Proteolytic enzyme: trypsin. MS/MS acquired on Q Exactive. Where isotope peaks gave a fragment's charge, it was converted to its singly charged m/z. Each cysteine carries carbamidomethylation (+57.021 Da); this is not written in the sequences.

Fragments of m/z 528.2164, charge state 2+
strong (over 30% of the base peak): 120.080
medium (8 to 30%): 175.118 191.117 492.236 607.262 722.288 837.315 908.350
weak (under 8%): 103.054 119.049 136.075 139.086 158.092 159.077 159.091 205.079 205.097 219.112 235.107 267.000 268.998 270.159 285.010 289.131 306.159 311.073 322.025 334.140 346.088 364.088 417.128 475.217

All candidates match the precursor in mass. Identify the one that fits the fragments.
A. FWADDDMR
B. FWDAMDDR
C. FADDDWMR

FADDDWMR, option C. Count the b and y ions that match: 4 for A, 4 for B and 9 for C.

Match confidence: confident
Labelled peaks: y1 175.118 | y2 306.159 | y3 492.236 | y4 607.262 | y5 722.288 | y6 837.315 | y7 908.350 | b2 219.112 | b3 334.140 | y1-NH3 158.092 | y2-NH3 289.131 | a2 191.117 | int DDD 346.088 | immonium F 120.080 | immonium W 159.091